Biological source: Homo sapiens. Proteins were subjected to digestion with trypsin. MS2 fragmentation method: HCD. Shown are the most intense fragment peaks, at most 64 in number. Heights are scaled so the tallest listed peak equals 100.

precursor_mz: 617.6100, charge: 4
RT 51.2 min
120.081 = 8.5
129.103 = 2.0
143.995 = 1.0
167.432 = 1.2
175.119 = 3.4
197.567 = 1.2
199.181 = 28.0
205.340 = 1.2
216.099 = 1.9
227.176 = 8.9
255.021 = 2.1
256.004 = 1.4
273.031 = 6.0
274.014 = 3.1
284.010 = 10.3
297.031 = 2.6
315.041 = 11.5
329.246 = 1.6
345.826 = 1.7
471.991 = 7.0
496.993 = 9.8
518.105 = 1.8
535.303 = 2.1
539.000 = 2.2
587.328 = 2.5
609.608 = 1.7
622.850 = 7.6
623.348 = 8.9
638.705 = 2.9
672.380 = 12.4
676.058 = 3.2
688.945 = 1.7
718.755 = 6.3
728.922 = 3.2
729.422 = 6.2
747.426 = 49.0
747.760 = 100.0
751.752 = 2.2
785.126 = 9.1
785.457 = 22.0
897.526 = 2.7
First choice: LLSQ[Deamidated]LERGILVASNPRGLFVQR
Posterior probability: 0.65
Alternatives: LLSQLERGILVASNPRGLFVQR picked at isotope +1, probability 0.20
Deamidation and a 13C precursor both add about 1 Da.
Precursor neutral mass: 2466.411 Da
What each peak is, taking the likeliest candidate:
120.081 = 8.5 (imm F)
129.103 = 2.0 (none)
143.995 = 1.0 (none)
167.432 = 1.2 (none)
175.119 = 3.4 (y1)
197.567 = 1.2 (none)
199.181 = 28.0 (a2)
205.340 = 1.2 (none)
216.099 = 1.9 (none)
227.176 = 8.9 (b2)
255.021 = 2.1 (none)
256.004 = 1.4 (none)
273.031 = 6.0 (none)
274.014 = 3.1 (none)
284.010 = 10.3 (none)
297.031 = 2.6 (none)
315.041 = 11.5 (none)
329.246 = 1.6 (none)
345.826 = 1.7 (none)
471.991 = 7.0 (none)
496.993 = 9.8 (none)
518.105 = 1.8 (none)
535.303 = 2.1 (y9-NH3^2)
539.000 = 2.2 (none)
587.328 = 2.5 (y10^2)
609.608 = 1.7 (none)
622.850 = 7.6 (y11^2)
623.348 = 8.9 (y11^2 13C)
638.705 = 2.9 (none)
672.380 = 12.4 (y12^2)
676.058 = 3.2 (none)
688.945 = 1.7 (none)
718.755 = 6.3 (y19^3)
728.922 = 3.2 (y13^2)
729.422 = 6.2 (none)
747.426 = 49.0 (none)
747.760 = 100.0 (y20^3)
751.752 = 2.2 (none)
785.126 = 9.1 (none)
785.457 = 22.0 (y14^2)
897.526 = 2.7 (none)